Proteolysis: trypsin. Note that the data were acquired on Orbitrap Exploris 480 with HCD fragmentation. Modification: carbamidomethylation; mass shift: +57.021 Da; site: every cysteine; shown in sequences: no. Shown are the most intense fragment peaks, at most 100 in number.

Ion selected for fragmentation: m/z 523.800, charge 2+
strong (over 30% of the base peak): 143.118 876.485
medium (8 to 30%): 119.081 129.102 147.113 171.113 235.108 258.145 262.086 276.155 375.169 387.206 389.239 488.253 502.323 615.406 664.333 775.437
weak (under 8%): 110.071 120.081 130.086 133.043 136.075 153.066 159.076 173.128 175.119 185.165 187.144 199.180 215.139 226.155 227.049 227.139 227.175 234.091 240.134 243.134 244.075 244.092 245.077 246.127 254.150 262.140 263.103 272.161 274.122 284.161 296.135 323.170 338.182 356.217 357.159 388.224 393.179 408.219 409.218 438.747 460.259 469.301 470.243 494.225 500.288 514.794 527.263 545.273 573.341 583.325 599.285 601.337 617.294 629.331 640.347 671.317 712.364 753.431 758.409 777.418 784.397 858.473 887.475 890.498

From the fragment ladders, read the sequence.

At charge 2+, a precursor m/z of 523.800 gives a neutral mass of 1045.585 Da.

Reading from the C-terminal end, the y series starts at water plus a proton (19.018):
y1 147.113: +128.095 = K
y2 276.155: +129.042 = E
y3 389.239: +113.084 = L/I
y4 502.323: +113.084 = L/I
y5 615.406: +113.083 = L/I
y6 775.437: +160.031 = C(+57.02)
y7 876.485: +101.048 = T
What remains between the final y ion and the whole peptide (MH+)? 170.11 = perhaps A + V, or G + L/I (order unknown)

The b-ion series, read from the N-terminus, with a start of 1.007 (one proton):
b2 171.113: +170.106 = perhaps A + V, or G + L/I (order unknown)
b3 272.161: +101.048 = T
b5 545.273: +273.112 = perhaps C(+57.02) + L/I, or S + W (order unknown)

Result: [170.106]TCLLLEK, incomplete where a mass is shown. L stands for leucine or isoleucine, which have the same mass.

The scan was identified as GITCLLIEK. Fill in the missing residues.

The gap of 170.106 is GI, calculated 170.106.
Total: 1045.584 Da calculated, 1045.585 Da from the precursor.

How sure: 0.99
Annotation:
  147.113 y1
  276.155 y2
  389.239 y3
  502.323 y4
  615.406 y5
  775.437 y6
  388.224 y6^2+
  876.485 y7
  438.747 y7^2+
  171.113 b2
  272.161 b3
  545.273 b5
  129.102 y1-18
  130.086 y1-17
  258.145 y2-18
  758.409 y6-17
  858.473 y7-18
  254.150 b3-18
  527.263 b5-18
  640.347 b6-18
  753.431 b7-18
  143.118 a2
  514.794 p-18^2+
  187.144 internal IT-28
  199.180 internal LL-28
  215.139 internal IT
  227.175 internal LL
  234.091 internal TC-28
  243.134 internal IE
  244.075 internal TC-18
  246.127 internal CL-28
  262.086 internal TC
  274.122 internal CL
  356.217 internal LIE
  357.159 internal ITC-18
  375.169 internal ITC
  387.206 internal CLL
  469.301 internal LLIE
  488.253 internal ITCL
  500.288 internal CLLI
  133.043 Imm-C(cam)